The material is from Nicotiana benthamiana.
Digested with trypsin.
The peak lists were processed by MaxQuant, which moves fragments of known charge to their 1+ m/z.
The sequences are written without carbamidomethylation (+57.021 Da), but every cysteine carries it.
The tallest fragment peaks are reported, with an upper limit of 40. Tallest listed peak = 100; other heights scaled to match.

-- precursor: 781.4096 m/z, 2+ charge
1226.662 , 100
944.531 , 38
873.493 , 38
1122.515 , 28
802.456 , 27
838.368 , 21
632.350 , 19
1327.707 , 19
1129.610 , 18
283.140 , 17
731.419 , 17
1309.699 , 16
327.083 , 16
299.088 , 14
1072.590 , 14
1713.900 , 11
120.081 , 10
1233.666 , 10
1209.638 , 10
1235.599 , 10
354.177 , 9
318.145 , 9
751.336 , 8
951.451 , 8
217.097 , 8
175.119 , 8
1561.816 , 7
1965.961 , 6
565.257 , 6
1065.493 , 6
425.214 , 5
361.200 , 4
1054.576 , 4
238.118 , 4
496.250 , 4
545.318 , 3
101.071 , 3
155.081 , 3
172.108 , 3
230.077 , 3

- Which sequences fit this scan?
  FSTPGQAAAVSALWR
Estimated probability: 99%

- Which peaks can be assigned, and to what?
  101.071 = immonium Q; 120.081 = immonium F; 155.081 = int. PG; 175.119 = y1+; 217.097 = b2-H2O+; 283.140 = int. PGQ; 318.145 = b3-H2O+; 354.177 = int. PGQA; 361.200 = y2+; 425.214 = int. PGQAA; 496.250 = int. PGQAAA; 545.318 = y4+; 632.350 = y5+; 731.419 = y6+; 802.456 = y7+; 873.493 = y8+; 944.531 = y9+; 1054.576 = y10-H2O+; 1072.590 = y10+; 1129.610 = y11+; 1209.638 = y12-NH3+; 1226.662 = y12+; 1309.699 = y13-H2O+; 1327.707 = y13+; 1561.816 = parent+

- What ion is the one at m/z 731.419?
  m/z 731.419 is identified as y6+, representing the last 6 residues (VSALWR), charge 1+.